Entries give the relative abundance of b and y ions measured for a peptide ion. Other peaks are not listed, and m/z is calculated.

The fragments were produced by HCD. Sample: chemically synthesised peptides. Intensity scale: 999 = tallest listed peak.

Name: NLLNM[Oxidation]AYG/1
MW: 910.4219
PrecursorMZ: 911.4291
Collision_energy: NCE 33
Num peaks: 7
228.134 999 b2
239.103 130 y2
341.218 649 b3
455.261 250 b4
457.175 160 y4
602.297 330 b5
673.334 180 b6

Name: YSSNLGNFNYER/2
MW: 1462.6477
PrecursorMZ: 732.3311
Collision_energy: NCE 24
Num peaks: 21
175.119 70 y1
251.103 140 b2
304.162 70 y2
452.178 100 b4
467.225 90 y3
506.746 40 y8++
563.767 20 y9++
565.262 160 b5
581.268 160 y4
607.283 90 y10++
622.283 10 b6
650.799 40 y11++
728.336 190 y5
736.326 10 b7
842.379 170 y6
883.394 20 b8
899.401 999 y7
1012.485 190 y8
1126.528 100 y9
1213.560 150 y10
1300.592 60 y11

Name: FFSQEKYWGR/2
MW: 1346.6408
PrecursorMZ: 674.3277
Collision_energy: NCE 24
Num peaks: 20
175.119 50 y1
232.140 120 y2
295.144 250 b2
382.176 70 b3
418.220 180 y3
483.743 60 y7++
510.235 40 b4
527.259 999 y8++
581.283 310 y4
600.793 440 y9++
639.277 110 b5
709.378 290 y5
767.372 40 b6
838.421 220 y6
930.436 70 b7
966.479 120 y7
1053.511 480 y8
1116.515 40 b8
1173.536 20 b9
1200.580 20 y9

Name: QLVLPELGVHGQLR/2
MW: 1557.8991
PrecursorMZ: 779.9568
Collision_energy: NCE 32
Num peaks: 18
175.119 30 y1
242.150 310 b2
341.218 430 b3
440.262 30 y8++
454.302 40 b4
473.283 50 y4
504.783 10 y9++
553.309 230 y10++
609.851 80 y11++
610.342 130 y5
659.385 10 y12++
709.410 20 y6
766.432 150 y7
879.516 90 y8
1008.559 50 y9
1105.611 999 y10
1218.695 200 y11
1317.764 110 y12

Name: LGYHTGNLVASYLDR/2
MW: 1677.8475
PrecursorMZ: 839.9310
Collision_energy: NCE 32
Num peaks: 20
175.119 410 y1
290.146 40 y2
471.235 200 b4
566.293 60 y4
572.283 160 b5
629.304 40 b6
653.325 190 y5
673.347 579 y12++
724.362 420 y6
743.347 110 b7
754.878 60 y13++
783.389 150 y14++
823.431 360 y7
856.431 60 b8
936.515 160 y8
955.500 110 b9
1050.558 140 y9
1107.579 969 y10
1208.627 999 y11
1345.686 50 y12

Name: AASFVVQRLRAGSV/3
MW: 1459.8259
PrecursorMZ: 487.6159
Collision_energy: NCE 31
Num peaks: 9
143.081 120 b2
230.114 20 b3
443.764 20 y8++
493.299 140 y9++
542.833 270 y10++
602.362 10 y6
616.367 190 y11++
659.883 999 y12++
695.402 180 y13++